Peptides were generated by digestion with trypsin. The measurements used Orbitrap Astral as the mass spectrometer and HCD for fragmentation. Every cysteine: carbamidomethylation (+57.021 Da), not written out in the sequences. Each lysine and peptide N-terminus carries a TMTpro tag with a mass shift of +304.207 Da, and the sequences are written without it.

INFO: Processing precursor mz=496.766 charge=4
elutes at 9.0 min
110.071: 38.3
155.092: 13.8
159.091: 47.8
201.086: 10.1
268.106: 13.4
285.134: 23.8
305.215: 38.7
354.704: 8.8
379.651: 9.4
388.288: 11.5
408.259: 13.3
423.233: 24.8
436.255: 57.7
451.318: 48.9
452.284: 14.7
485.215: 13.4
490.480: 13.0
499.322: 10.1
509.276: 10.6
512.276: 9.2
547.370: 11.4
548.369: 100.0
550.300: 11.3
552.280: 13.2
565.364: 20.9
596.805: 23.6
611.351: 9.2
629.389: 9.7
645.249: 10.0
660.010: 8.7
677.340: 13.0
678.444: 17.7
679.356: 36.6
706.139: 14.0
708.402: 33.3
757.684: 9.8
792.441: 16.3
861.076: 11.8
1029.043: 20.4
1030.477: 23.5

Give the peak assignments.
y1 +K at 451.318, y2 +P at 548.369, y3 +C at 708.402, y3^2+ at 354.704, y4^2+ +H at 423.233, y7^2+ +AEF at 596.805, b1 +M at 436.255, b3 +WG at 679.356, b4 +L at 792.441, y6-H2O^2+ at 552.280, a1 at 408.259, AE internal at 201.086, FH internal at 285.134, AEFH internal at 485.215, imm H at 110.071, imm W at 159.091, whole tag at 305.215

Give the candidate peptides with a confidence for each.
  MWGLAEFHCPK | 99%

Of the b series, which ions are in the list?
b1, b3 and b4.